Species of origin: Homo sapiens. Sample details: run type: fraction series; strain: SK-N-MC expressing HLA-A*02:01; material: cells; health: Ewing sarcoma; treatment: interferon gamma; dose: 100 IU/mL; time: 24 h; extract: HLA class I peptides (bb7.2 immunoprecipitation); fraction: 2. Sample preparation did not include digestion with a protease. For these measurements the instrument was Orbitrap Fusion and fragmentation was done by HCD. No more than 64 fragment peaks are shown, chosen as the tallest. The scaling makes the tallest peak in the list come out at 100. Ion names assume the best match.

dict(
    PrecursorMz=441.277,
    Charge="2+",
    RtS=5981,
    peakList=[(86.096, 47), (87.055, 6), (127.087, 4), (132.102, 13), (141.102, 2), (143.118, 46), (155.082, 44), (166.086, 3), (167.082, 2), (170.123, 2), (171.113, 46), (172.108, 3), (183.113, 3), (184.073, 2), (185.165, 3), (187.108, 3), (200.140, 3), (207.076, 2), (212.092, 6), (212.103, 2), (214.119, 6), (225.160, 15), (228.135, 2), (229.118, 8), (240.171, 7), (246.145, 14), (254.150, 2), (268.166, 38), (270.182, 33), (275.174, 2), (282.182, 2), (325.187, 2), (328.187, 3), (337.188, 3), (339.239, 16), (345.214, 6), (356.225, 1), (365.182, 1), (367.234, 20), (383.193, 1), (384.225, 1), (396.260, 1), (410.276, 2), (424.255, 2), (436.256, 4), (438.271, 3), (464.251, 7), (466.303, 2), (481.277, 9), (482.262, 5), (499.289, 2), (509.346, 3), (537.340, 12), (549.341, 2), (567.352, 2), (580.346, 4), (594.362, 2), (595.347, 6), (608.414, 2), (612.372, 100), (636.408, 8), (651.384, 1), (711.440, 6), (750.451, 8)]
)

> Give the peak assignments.
86.096 imm L/I | 87.055 imm N | 127.087 int. PG-28 | 132.102 y1 | 143.118 a2 | 155.082 int. PG | 171.113 b2 | 214.119 int. VN | 228.135 y2-18 | 229.118 y2-17 | 246.145 y2 | 254.150 int. VPG | 268.166 int. PGL | 270.182 b3 | 328.187 y3-17 | 339.239 a4 | 345.214 y3 | 367.234 b4 | 384.225 int. GLVN | 396.260 a5 | 424.255 b5 | 481.277 int. PGLVN | 509.346 a6 | 537.340 b6 | 595.347 y6-17 | 608.414 a7 | 612.372 y6 | 636.408 b7 | 711.440 y7 | 750.451 b8

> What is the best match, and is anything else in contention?
GLVPGLVNL
Probability: 0.99
Not ruled out: -

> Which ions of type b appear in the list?
b2, b3, b4, b5, b6, b7 and b8.

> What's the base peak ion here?
m/z: 612.372 | Ion: y6 | Description: the last 6 residues (PGLVNL), charge 1+

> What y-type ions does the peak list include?
y1, y2, y3, y6 and y7.

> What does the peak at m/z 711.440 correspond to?
It is y7 at m/z 711.440: the last 7 residues (VPGLVNL), charge 1+.